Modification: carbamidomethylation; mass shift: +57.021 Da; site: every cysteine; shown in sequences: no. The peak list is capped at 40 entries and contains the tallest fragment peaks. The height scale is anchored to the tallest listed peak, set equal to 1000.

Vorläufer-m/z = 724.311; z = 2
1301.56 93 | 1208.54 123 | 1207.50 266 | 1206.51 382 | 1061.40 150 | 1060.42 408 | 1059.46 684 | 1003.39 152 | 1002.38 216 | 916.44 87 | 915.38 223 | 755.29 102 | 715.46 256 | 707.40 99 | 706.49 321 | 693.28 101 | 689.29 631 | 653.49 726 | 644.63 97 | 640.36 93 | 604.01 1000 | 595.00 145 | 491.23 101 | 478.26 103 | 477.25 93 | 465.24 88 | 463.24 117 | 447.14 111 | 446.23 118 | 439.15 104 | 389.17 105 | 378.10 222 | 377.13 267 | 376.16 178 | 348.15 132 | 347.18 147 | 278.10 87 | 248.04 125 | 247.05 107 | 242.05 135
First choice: AAVFGSCDSNYEK
Est. probability: 0.99
Other contenders: none
Theoretical neutral mass: 1446.6085 Da | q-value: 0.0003 | From protein: Flavodoxin (HNR31_001519, A0A7W0BYA3) | Position in protein: 85-97 | Taxon: Thermaerobacillus caldiproteolyticus | Precursor neutral mass: 1446.607 Da
Assignments: b3+ 242.05; b4+ 389.17; y3+ 439.15; b5+ 446.23; y10++ 604.01; y5+ 640.36; y11++ 653.49; b7+ 693.28; p-H2O++ 715.46; y6+ 755.29; y7+ 915.38; y7+ iso1 916.44; y8+ 1002.38; y8+ iso1 1003.39; y9+ 1059.46; y9+ iso1 1060.42; y10+ 1206.51; y10+ iso1 1207.50; b12+ 1301.56

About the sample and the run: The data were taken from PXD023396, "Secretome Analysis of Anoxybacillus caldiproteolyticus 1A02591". Material from Thermaerobacillus caldiproteolyticus was analysed. Experimental condition: strain: 1A02591; material: culture supernatant (secretome); medium: casein medium (0.3% casein, 0.2% yeast extract, artificial seawater, pH 7.5); time: 12 h growth at 55°C; extract: TCA/acetone precipitated proteins, trypsin digest; genome: JAEILW000000000. The peptides result from digestion with trypsin. MS instrument: LTQ Orbitrap Elite | fragmentation: CID. Fragment m/z values are accurate only to about 0.5.